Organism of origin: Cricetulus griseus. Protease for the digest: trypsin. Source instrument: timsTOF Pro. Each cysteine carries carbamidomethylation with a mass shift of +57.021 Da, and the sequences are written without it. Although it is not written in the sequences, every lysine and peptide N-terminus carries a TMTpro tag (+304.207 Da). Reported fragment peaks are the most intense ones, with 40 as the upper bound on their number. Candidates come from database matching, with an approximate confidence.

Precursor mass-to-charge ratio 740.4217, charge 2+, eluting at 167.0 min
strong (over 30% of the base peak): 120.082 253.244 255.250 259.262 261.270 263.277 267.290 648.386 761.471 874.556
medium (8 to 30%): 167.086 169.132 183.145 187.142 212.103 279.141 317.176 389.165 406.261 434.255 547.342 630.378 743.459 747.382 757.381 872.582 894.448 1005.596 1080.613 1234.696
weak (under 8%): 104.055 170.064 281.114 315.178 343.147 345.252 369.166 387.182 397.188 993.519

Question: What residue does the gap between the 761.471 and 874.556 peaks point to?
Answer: The distance between the peaks is 113.085, which fits the residue mass of leucine or isoleucine (L/I), 113.084.

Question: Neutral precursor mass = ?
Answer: By the relation M = (m/z − 1.00728) × 2, M is 1478.829 Da.

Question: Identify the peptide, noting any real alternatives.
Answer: EITLLMQTLN (0.99)

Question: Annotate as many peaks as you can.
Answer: imm. M (104.055); a1 (406.261); b1 (434.255); b2 (547.342); b3-H2O (630.378); b3 (648.386); b4-H2O (743.459); b4 (761.471); b5 (874.556); b6 (1005.596); b8 (1234.696)

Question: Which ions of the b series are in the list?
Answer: b1, b2, b3, b4, b5, b6 and b8.

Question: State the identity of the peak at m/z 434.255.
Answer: m/z: 434.255 | Ion: b1 | Description: the first residue (E), charge 1+

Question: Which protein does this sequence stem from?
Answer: Alpha-taxilin (Txlna, G3H949), residues 171 to 180.

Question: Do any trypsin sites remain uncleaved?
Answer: Zero.